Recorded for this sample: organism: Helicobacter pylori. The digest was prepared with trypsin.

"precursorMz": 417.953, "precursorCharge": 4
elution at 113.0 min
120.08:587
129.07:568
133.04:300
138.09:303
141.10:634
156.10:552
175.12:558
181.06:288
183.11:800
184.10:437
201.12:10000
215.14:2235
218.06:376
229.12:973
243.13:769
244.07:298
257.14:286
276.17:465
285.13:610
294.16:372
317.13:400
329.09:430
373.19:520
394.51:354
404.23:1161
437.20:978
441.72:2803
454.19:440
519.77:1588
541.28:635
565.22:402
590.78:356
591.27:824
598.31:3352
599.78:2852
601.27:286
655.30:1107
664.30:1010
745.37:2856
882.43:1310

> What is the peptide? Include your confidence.
DLLEC(cam)GVHFGHQTR
Conf.: 0.99

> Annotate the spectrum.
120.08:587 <Imm-F>
129.07:568 <?>
133.04:300 <Imm-C(cam)>
138.09:303 <?>
141.10:634 <?>
156.10:552 <?>
175.12:558 <y1>
181.06:288 <?>
183.11:800 <?>
184.10:437 <?>
201.12:10000 <a2>
215.14:2235 <internal LE-28>
218.06:376 <internal C(cam)G>
229.12:973 <b2>
243.13:769 <internal LE>
244.07:298 <?>
257.14:286 <internal HF-28>
276.17:465 <y2>
285.13:610 <internal HF>
294.16:372 <internal GVH>
317.13:400 <internal C(cam)GV>
329.09:430 <?>
373.19:520 <y6^2>
394.51:354 <?>
404.23:1161 <y3>
437.20:978 <?>
441.72:2803 <y7^2>
454.19:440 <internal C(cam)GVH>
519.77:1588 <y9^2>
541.28:635 <y4>
565.22:402 <?>
590.78:356 <y10-18^2>
591.27:824 <y10-17^2>
598.31:3352 <y5>
599.78:2852 <y10^2>
601.27:286 <?>
655.30:1107 <y11-18^2>
664.30:1010 <y11^2>
745.37:2856 <y6>
882.43:1310 <y7>

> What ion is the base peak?
That peak, m/z 201.12, is a2: the first 2 residues (DL), charge 1+, minus CO.

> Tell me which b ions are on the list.
b2.

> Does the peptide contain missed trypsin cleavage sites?
No.

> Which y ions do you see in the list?
y1, y2, y3, y4, y5, y6, y7, y9, y10 and y11.